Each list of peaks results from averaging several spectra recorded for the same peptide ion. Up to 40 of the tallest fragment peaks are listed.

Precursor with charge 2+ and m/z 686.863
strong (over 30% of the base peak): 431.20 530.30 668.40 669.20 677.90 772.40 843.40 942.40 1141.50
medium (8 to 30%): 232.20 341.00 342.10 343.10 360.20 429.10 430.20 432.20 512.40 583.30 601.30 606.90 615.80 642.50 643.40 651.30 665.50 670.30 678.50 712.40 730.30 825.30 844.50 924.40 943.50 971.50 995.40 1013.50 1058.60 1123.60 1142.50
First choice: AATASQAEIVAQGR
Match confidence: almost certain, 99%
Alternative assignments: none found
Monoisotopic mass: 1371.7106 Da
Species: Schizosaccharomyces pombe
Stretches of unproven order: T3-A4, G13-R14
Ions assigned: {"232.20": "y2", "360.20": "y3", "431.20": "y4", "530.30": "y5", "643.40": "y6", "772.40": "y7", "843.40": "y8", "971.50": "y9", "1058.60": "y10", "615.80": "y12 2+", "651.30": "y13 2+", "601.30": "b7", "730.30": "b8", "942.40": "b10", "1013.50": "b11", "1141.50": "b12", "343.10": "y3-NH3", "606.90": "y12-H2O 2+", "642.50": "y13-H2O 2+", "583.30": "b7-H2O", "712.40": "b8-H2O", "825.30": "b9-H2O", "924.40": "b10-H2O", "995.40": "b11-H2O", "1123.60": "b12-H2O", "677.90": "p-H2O 2+", "432.20": "y4 isotope", "844.50": "y8 isotope", "943.50": "b10 isotope", "1142.50": "b12 isotope"}

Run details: The sample comes from Schizosaccharomyces pombe. Ion dissociation was performed by CID. Expect fragment mass errors of up to 0.5 m/z.